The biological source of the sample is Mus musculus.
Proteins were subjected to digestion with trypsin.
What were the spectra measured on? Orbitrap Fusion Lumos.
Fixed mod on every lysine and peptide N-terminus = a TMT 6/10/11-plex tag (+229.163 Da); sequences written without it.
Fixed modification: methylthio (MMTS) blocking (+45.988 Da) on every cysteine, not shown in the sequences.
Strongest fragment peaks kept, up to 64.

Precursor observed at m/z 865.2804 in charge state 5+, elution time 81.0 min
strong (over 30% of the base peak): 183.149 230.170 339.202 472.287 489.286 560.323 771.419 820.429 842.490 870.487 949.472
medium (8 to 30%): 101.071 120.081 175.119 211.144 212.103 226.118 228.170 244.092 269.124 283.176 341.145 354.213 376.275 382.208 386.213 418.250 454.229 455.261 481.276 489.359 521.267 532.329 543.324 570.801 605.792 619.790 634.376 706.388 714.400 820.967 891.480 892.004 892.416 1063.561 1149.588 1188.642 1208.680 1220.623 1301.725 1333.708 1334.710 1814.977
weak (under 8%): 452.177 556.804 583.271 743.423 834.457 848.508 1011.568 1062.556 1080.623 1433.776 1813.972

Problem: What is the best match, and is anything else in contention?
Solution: TSAAPGGVPLQPQDLEFTKLPNGLVIASLENYAPLSR
Estimated probability: 99%

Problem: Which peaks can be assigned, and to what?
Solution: 175.119 -> y1 | 472.287 -> y4 | 543.324 -> y5 | 706.388 -> y6 | 820.429 -> y7 | 949.472 -> y8 | 1062.556 -> y9 | 1149.588 -> y10 | 1220.623 -> y11 | 1333.708 -> y12 | 1813.972 -> y17 | 418.250 -> b2 | 489.286 -> b3 | 560.323 -> b4 | 714.400 -> b6 | 771.419 -> b7 | 870.487 -> b8 | 1080.623 -> b10 | 1208.680 -> b11 | 455.261 -> y4-NH3 | 532.329 -> a4 | 743.423 -> a7 | 842.490 -> a8 | 183.149 -> int PL-CO | 211.144 -> int PL | 212.103 -> int PN | 226.118 -> int QP | 244.092 -> int QD | 269.124 -> int PNG | 339.202 -> int PLQ | 341.145 -> int PQD | 382.208 -> int LPNG | 454.229 -> int PQDL | 481.276 -> int PNGLV | 583.271 -> int PQDLE | 101.071 -> imm(Q) | 120.081 -> imm(F) | 230.170 -> tag ion | 1063.561 -> y9 isotope | 1334.710 -> y12 isotope | 1814.977 -> y17 isotope

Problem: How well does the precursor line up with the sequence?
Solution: The mass error is -1.7 ppm, as the calculated m/z is 865.2818.

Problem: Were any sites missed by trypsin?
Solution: 1, namely after K19.

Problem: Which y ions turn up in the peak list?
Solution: y1, y4, y5, y6, y7, y8, y9, y10, y11, y12 and y17.

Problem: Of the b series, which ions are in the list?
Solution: b2, b3, b4, b6, b7, b8, b10 and b11.